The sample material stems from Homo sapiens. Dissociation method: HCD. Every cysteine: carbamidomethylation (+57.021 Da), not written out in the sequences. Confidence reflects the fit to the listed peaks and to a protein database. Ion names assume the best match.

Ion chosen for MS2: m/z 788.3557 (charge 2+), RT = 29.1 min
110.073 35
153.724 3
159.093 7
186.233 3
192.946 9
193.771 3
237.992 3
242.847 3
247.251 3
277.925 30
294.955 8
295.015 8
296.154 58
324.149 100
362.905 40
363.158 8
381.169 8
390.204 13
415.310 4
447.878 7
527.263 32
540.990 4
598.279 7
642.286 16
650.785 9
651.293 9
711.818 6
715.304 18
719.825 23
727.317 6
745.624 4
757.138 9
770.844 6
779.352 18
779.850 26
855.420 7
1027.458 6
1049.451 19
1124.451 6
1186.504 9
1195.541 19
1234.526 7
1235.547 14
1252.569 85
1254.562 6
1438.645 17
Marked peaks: y3 = 390.204, y4 = 527.263, y5 = 642.286, y9 = 1027.458, y11 = 1195.541, y11++ = 598.279, y12 = 1252.569, y13 = 1438.645, y13++ = 719.825, b2 = 324.149, b3 = 381.169, b10 = 1049.451, b11 = 1186.504, b12++ = 650.785, b13++ = 715.304, y12-NH3 = 1235.547, b3-H2O = 363.158, a2 = 296.154, precursor-H2O++ = 779.352, precursor-NH3++ = 779.850, imm(H) = 110.073, imm(W) = 159.093
Hits:
1. HWGPAGDNVDHNEK	confident, 99%
PTMs: none
Chemical formula: C67H94N22O23
Bonds covered: 9 of 13
Source protein: PDCD10 and GCKIII kinases-associated protein 1 (PGCKA1, Q8IY42)
Species: Homo sapiens
Residues whose order the peaks leave open: P4-A5, G6-V9